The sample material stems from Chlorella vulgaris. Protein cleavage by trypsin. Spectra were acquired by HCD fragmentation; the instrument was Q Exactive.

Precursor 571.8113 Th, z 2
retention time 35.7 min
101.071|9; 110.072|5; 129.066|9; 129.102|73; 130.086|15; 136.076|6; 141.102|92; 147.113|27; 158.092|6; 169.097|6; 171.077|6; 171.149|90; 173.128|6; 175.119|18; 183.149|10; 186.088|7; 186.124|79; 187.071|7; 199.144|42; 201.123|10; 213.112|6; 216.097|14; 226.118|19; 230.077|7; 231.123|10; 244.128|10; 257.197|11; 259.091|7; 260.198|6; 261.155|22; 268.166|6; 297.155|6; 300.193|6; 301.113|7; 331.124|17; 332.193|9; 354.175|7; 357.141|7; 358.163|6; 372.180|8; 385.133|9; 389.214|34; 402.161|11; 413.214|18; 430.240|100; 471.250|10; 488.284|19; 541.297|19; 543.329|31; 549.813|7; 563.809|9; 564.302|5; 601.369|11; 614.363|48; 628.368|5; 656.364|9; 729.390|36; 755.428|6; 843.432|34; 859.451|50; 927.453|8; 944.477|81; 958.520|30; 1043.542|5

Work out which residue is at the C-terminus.
Arginine (R)

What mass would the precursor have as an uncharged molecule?
Evaluating 2 × (m/z − 1.00728) gives 1141.608 Da.

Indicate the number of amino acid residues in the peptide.
Number of residues: 11.

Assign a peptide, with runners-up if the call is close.
1. VVTNDALPASR - secure, 99%

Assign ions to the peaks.
ion	m/z
y1	175.12
y4	430.24
y5	543.33
y6	614.36
y7	729.39
y8	843.43
y9	944.48
y10	1043.54
b2	199.14
b3	300.19
y1-NH3	158.09
y4-NH3	413.21
y9-NH3	927.45
a2	171.15
int. NDA	301.11
int. TND	331.12
int. TNDA	402.16

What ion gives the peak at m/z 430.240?
The peak at m/z 430.240 belongs to y4, i.e. the last 4 residues (PASR), charge 1+.

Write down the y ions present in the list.
y1, y4, y5, y6, y7, y8, y9 and y10.